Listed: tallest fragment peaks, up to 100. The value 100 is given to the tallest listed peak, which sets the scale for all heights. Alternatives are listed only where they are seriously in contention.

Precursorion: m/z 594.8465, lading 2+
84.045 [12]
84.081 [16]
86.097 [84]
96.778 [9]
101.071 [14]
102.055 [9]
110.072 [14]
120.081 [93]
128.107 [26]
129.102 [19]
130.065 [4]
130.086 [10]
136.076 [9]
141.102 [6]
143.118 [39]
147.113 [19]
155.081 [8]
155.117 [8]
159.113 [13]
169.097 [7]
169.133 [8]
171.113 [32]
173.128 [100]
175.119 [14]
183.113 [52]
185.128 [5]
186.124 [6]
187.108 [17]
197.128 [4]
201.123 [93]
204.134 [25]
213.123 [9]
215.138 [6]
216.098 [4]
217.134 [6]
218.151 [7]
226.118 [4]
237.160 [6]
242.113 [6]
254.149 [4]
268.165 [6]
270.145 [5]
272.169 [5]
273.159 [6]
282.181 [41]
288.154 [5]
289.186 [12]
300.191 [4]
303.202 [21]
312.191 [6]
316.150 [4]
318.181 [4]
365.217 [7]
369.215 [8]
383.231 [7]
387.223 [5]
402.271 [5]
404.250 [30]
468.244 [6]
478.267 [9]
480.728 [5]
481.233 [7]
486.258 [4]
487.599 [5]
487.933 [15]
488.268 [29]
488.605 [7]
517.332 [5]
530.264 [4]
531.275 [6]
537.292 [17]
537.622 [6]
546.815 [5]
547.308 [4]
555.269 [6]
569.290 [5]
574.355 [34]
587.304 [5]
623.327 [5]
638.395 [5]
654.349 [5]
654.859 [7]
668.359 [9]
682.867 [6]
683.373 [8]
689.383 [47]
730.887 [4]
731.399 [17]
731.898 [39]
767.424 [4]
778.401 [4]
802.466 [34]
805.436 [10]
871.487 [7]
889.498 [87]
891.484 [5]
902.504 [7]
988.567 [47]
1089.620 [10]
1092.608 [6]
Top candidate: unidentified
Neutral mass: 1187.678 Da

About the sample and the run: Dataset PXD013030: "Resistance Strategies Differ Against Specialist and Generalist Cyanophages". Recorded for this sample: organism: Synechococcus; treatment: cyanophage infection. The enzyme used for digestion was trypsin. Instrument used: Q Exactive. Fragmentation used: HCD.